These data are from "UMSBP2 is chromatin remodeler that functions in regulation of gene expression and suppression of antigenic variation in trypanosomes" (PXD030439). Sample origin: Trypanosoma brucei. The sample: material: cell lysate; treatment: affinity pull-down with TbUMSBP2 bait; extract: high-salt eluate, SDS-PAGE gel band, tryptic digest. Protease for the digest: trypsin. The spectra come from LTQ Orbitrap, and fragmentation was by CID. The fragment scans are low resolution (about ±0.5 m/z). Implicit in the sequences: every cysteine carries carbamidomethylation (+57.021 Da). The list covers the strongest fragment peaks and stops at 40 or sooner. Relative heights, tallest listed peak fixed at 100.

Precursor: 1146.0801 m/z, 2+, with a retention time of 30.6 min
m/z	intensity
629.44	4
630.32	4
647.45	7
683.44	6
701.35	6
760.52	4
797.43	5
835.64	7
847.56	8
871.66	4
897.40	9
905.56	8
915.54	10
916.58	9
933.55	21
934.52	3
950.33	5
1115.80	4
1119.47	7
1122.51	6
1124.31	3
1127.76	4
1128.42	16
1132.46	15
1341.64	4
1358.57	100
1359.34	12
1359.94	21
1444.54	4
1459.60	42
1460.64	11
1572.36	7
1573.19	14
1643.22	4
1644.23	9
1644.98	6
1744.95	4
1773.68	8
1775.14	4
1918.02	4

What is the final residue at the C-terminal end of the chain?
Lysine, i.e. K.

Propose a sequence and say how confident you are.
FVQATTALTPEGEVSLEQENK, 99%

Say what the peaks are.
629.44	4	y5-H2O
630.32	4	?
647.45	7	y5
683.44	6	?
701.35	6	b7-H2O
760.52	4	y6
797.43	5	?
835.64	7	?
847.56	8	y7
871.66	4	?
897.40	9	?
905.56	8	a9
915.54	10	b9-H2O
916.58	9	?
933.55	21	b9
934.52	3	b9 iso1
950.33	5	?
1115.80	4	?
1119.47	7	?
1122.51	6	?
1124.31	3	?
1127.76	4	?
1128.42	16	?
1132.46	15	y10
1341.64	4	y12-NH3
1358.57	100	y12
1359.34	12	?
1359.94	21	?
1444.54	4	b14
1459.60	42	y13
1460.64	11	y13 iso1
1572.36	7	?
1573.19	14	?
1643.22	4	?
1644.23	9	?
1644.98	6	?
1744.95	4	y16
1773.68	8	b17
1775.14	4	?
1918.02	4	?

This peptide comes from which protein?
Eukaryotic translation initiation factor 3 subunit E (Tb11.01.3420, Q383C1), residues 37 to 57.

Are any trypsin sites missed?
The peptide contains none.

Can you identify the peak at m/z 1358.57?
The peak at m/z 1358.57 comes from y12, that is, the last 12 residues (PEGEVSLEQENK), charge 1+.

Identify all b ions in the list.
b9, b14 and b17.